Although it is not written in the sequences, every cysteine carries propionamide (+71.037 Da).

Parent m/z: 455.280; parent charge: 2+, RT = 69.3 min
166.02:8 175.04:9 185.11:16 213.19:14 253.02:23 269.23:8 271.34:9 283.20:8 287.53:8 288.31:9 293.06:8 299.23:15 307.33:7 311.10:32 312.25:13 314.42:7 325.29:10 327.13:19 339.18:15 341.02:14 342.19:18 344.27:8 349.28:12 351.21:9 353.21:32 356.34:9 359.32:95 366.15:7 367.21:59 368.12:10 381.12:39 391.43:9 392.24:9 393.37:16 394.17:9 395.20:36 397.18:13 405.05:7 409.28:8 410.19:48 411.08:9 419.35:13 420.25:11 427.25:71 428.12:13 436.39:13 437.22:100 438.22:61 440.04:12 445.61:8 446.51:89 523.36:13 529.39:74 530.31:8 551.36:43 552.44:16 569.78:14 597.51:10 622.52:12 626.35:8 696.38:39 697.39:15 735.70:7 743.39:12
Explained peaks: {"y1": 175.04, "y2": 288.31, "y3": 359.32, "y7++": 391.43, "b3": 339.18, "b4": 436.39, "b5": 551.36, "b6": 622.52, "b7": 735.70, "b4-NH3": 419.35, "a3": 311.10, "precursor-H2O++": 446.51, "b5 iso1": 552.44}
Interpretation: KLPPDALR
Confidence: 0.70
Alternative assignments: none found
Precursor neutral mass: 908.545 Da

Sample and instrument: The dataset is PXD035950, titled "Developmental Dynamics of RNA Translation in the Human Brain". Sample organism: Homo sapiens. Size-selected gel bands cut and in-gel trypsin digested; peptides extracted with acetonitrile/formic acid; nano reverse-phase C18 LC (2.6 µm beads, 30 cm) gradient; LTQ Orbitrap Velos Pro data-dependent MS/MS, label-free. The sample: material: neurons. The protease used was trypsin. Mass spectrometer LTQ Orbitrap Velos, fragmentation CID. Fragment m/z values are accurate only to about 0.5.